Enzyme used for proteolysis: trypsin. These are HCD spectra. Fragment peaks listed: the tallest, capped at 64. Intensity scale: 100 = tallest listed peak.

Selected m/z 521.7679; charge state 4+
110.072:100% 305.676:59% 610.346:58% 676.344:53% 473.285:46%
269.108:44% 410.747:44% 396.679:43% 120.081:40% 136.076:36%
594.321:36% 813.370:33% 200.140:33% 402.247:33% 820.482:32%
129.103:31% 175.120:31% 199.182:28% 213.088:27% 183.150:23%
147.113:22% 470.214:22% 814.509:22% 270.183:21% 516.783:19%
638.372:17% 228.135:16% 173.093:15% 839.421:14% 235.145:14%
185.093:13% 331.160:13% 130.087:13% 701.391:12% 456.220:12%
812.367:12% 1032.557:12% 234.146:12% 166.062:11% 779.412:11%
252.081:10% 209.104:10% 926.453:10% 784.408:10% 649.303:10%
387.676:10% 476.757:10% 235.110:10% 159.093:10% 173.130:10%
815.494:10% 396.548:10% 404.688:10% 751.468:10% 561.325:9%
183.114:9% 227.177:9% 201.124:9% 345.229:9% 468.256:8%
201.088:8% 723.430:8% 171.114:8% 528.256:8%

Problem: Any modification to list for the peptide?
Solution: No.

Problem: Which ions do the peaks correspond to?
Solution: 110.072 imm. H, 120.081 imm. F, 171.114 internal-LG, 175.120 y1+, 185.093 internal-PD-CO, 209.104 internal-HA, 213.088 internal-PD, 228.135 internal-GGL, 269.108 b2+, 305.676 y6++, 345.229 y3+, 387.676 b7-H2O++, 396.679 b7++, 402.247 y4+, 410.747 y8++, 468.256 y9++, 470.214 b8++, 473.285 y5+, 516.783 y10++, 610.346 y6+, 723.430 y7+, 820.482 y8+, 1032.557 y10+

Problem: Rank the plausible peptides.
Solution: MHTLGHDFIPDPIHAGGLR (99%)

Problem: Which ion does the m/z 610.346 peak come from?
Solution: m/z 610.346 represents y6+, namely the last 6 residues (HAGGLR), charge 1+.

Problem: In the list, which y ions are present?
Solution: y1, y3, y4, y5, y6, y7, y8, y9 and y10.